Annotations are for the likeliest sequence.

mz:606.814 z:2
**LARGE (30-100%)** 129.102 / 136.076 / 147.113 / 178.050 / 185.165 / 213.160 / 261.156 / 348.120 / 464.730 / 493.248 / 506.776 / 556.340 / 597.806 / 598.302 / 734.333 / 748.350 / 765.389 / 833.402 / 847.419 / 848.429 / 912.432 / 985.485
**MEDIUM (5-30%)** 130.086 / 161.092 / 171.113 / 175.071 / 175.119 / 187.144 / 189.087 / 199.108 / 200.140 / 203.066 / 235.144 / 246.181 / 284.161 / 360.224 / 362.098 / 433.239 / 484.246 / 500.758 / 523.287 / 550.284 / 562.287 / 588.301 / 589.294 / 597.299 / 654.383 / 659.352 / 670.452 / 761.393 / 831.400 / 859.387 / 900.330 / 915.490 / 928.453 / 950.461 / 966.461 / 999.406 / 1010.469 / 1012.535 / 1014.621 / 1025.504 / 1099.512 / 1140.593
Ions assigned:
mz,ion
175.119,y1 +R
761.393,y6
848.429,y7 +S
985.485,y8 +H
493.248,y8++
831.400,y7-NH3
484.246,y8-H2O++
200.140,a2
597.806,parent-H2O++
598.302,parent-NH3++
Best hit: QVHSC(pam)LEGLR
Est. probability: 0.35

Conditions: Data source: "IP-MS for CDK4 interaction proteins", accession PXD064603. The biological source of the sample is Homo sapiens. Sample details: strain: HEK-293T; material: cells; genotype: Flag-CDK4 overexpression; treatment: anti-Flag immunoprecipitation; time: 48 h after transfection; extract: Flag M2-agarose pull-down, SDS-PAGE. For digestion, trypsin was used. Instrument and fragmentation method: Orbitrap Fusion Lumos, HCD.